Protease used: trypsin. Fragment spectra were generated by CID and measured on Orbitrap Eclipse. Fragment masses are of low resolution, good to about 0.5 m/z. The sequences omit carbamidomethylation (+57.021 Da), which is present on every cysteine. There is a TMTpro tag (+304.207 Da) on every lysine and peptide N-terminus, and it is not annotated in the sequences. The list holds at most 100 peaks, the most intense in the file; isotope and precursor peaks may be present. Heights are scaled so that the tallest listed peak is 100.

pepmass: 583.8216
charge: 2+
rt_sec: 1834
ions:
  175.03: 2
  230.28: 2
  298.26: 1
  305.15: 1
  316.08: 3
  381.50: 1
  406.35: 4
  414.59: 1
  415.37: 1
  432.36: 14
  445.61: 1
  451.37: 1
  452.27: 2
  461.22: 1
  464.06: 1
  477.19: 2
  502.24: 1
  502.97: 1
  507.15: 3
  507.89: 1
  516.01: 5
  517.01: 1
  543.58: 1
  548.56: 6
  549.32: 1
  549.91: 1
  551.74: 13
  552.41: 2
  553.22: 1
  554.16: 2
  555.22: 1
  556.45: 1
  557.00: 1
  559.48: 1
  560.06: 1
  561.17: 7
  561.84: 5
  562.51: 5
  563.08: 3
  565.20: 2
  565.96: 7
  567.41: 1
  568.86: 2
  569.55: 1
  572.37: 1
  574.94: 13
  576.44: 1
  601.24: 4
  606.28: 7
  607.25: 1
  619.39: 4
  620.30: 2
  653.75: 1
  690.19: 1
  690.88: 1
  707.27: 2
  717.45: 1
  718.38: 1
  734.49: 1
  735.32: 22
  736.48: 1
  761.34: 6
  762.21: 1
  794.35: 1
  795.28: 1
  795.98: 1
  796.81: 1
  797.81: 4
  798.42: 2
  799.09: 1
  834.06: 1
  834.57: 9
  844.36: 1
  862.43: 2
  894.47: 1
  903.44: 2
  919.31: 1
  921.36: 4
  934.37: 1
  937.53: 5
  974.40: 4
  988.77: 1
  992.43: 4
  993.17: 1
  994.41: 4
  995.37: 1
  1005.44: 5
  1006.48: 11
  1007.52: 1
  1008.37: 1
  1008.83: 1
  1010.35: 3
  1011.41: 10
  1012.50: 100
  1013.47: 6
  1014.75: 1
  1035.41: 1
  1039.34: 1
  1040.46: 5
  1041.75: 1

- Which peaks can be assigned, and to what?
  432.36	y4
561.17	y5 +E
761.34	y7 +AE
406.35	b1 +T
606.28	b3 +AE
735.32	b4 +E
834.57	b5 +V
921.36	b6 +S
992.43	b7 +A
316.08	y3-NH3
974.40	b7-H2O
574.94	precursor-H2O^2
607.25	b3+i
736.48	b4+i
762.21	y7+i

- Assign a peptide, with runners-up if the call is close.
  TAEEVSAR
Match probability: 0.99